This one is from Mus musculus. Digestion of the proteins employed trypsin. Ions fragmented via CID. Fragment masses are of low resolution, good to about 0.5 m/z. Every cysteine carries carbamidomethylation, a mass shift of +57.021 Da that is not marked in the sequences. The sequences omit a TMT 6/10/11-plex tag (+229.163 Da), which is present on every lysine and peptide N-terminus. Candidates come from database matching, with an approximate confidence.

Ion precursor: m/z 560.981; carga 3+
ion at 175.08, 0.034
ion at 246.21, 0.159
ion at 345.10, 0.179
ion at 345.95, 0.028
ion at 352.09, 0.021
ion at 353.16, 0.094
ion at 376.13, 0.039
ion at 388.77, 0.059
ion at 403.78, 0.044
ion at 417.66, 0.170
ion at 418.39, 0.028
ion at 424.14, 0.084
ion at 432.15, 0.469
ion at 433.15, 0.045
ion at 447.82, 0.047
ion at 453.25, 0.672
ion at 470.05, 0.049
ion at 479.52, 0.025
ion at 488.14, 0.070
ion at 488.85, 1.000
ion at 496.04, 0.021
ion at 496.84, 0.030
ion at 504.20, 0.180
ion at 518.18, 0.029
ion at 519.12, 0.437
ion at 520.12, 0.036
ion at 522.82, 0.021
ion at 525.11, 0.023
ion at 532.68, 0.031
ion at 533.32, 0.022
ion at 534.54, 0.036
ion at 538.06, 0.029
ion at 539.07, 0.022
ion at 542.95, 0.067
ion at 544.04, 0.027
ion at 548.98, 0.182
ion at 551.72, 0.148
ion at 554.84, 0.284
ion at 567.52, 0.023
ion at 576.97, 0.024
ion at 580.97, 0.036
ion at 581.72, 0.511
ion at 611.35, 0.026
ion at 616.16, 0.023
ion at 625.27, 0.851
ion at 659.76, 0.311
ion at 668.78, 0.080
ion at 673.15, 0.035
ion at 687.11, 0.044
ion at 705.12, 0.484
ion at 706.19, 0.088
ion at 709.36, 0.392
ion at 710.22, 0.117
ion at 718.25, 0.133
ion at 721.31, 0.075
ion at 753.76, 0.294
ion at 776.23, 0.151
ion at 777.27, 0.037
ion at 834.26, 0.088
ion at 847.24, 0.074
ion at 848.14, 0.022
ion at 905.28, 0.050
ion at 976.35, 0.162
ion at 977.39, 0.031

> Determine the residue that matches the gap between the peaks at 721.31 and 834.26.
Measured gap 112.95 versus residue mass 113.08: a match to leucine or isoleucine (L/I).

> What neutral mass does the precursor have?
1679.921 Da, from (m/z − 1.00728) × 3.

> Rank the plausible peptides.
  SIFSGIAAWSSVAR (confidence 0.99)

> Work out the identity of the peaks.
y1 at 175.08 | y2 at 246.21 | y3 at 345.10 | y6++ at 353.16 | y7++ at 388.77 | b6++ at 417.66 | y8++ at 424.14 | y4 at 432.15 | y4 13C at 433.15 | b7++ at 453.25 | b8++ at 488.85 | y5 at 519.12 | y5 13C at 520.12 | precursor-H2O+++ at 554.84 | b9++ at 581.72 | b10++ at 625.27 | b11-H2O++ at 659.76 | b11++ at 668.78 | y6 at 705.12 | y6 13C at 706.19 | b12-H2O++ at 709.36 | b12++ at 718.25 | b5 at 721.31 | b13++ at 753.76 | y7 at 776.23 | y7 13C at 777.27 | b6 at 834.26 | y8 at 847.24 | y8 13C at 848.14 | b7 at 905.28 | b8 at 976.35 | b8 13C at 977.39

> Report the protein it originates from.
Metadherin (Mtdh, F6ZSG0), residues 105 to 118.

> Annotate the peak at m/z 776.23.
The peak at m/z 776.23 is y7: the last 7 residues (AWSSVAR), charge 1+.

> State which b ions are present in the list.
b5, b6, b7, b8, b9, b10, b11, b12 and b13.